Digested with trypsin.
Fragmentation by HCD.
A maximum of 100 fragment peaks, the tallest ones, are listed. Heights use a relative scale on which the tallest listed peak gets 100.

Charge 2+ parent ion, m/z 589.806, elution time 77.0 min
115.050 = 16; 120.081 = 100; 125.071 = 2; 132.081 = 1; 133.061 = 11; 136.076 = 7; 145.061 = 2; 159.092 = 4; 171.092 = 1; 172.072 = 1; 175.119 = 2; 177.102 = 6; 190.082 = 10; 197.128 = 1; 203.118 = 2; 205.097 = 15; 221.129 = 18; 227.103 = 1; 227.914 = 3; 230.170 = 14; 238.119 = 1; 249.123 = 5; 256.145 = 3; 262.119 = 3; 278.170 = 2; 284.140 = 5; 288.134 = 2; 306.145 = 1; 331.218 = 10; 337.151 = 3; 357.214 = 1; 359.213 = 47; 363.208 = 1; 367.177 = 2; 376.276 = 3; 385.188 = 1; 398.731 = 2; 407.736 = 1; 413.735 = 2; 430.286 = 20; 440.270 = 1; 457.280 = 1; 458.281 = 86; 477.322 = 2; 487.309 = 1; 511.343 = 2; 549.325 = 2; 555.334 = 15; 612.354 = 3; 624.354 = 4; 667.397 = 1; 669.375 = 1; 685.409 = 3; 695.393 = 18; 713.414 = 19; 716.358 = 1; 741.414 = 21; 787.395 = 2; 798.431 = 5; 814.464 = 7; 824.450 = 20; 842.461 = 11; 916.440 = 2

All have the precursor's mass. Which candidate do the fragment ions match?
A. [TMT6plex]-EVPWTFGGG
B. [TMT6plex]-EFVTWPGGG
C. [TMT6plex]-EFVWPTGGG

A - [TMT6plex]-EVPWTFGGG. The number of matched b and y ions is 8 for A, 3 for B and 3 for C.

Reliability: near certain
Explained peaks: 115.050 y2-H2O | 120.081 imm. F | 133.061 y2 | 159.092 imm. W | 172.072 y3-H2O | 177.102 internal FG-CO | 190.082 y3 | 197.128 internal VP | 205.097 internal FG | 221.129 internal TF-CO | 230.170 cleaved tag | 249.123 internal TF | 256.145 internal PW-CO | 262.119 internal FGG | 284.140 internal PW | 288.134 internal WT | 306.145 internal TFG | 331.218 a1 | 337.151 y4 | 359.213 b1 | 367.177 internal PWT-H2O | 385.188 internal PWT | 430.286 a2 | 440.270 b2-H2O | 458.281 b2 | 555.334 b3 | 713.414 a4 | 741.414 b4 | 814.464 a5 | 824.450 b5-H2O | 842.461 b5